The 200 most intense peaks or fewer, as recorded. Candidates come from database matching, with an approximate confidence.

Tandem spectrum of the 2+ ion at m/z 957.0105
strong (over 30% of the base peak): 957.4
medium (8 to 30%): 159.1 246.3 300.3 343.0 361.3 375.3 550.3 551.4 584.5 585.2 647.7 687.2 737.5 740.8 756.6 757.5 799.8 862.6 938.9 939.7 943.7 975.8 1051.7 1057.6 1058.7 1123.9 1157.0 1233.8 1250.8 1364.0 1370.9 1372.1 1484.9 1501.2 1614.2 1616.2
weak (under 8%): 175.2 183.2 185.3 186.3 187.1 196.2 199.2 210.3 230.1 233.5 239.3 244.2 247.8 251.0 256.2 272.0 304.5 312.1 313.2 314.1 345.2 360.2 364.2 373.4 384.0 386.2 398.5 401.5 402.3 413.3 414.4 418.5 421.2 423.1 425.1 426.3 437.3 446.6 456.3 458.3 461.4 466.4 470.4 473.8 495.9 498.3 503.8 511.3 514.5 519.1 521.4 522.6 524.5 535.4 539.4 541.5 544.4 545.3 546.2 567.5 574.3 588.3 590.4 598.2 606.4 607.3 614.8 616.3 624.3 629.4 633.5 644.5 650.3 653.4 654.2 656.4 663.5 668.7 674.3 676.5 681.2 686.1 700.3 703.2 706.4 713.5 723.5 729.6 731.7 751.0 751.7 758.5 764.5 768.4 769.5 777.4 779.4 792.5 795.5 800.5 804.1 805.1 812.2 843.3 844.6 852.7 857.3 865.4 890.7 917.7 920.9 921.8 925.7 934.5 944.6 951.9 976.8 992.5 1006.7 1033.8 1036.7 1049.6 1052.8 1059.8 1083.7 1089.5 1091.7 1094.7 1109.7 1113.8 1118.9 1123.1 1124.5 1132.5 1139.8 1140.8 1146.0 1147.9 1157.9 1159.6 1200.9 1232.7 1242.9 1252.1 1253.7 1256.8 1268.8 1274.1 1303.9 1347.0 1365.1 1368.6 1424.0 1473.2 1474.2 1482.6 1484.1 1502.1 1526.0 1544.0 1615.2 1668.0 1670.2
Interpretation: [+42.0106]-SAVIHLQALGLTEYEAR
ID confidence: secure
Mods: acetylation on the N-terminus; Elemental formula: C85H137N23O27; Calculated mass: 1912.0054 Da; Error: +0.5 ppm; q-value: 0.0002; Source protein: Transcription regulator TrmB N-terminal domain-containing protein (DR_0005, Q9RYE4); Organism: Deinococcus radiodurans; Observed mass: 1912.006 Da; Residues the ladder does not order: S1-V3, Q7-A8, G10-L11, T12-Y14
Peak annotations: 1250.8 [y11], 938.9 [y8], 1501.2 [y13], 1364.0 [y12], 300.3 [b3], 975.8 [b9], 550.3 [b5], 862.6 [b8], 246.3 [y2], 375.3 [y3], 1614.2 [y14], 1051.7 [y9], 663.5 [b6], 175.2 [y1], 413.3 [b4], 1365.1 [y12 isotope], 1502.1 [y13 isotope], 1615.2 [y14 isotope], 976.8 [b9 isotope], 1052.8 [y9 isotope], 768.4 [y6], 1668.0 [b15], 1146.0 [b11]

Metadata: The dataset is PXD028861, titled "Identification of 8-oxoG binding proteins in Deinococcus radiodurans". Sample: Deinococcus radiodurans R1 = ATCC 13939 = DSM 20539. Experimental condition: strain: R1 (ATCC 13939); material: whole-cell lysate; genotype: wild type; treatment: 8-oxoG-modified RNA bait; medium: TGY; time: harvested at OD600 0.8; extract: RNA affinity pull-down eluate. The digest was prepared with trypsin. Which fragmentation method? HCD. Fragments were measured at unit resolution, so match them within 0.5 m/z.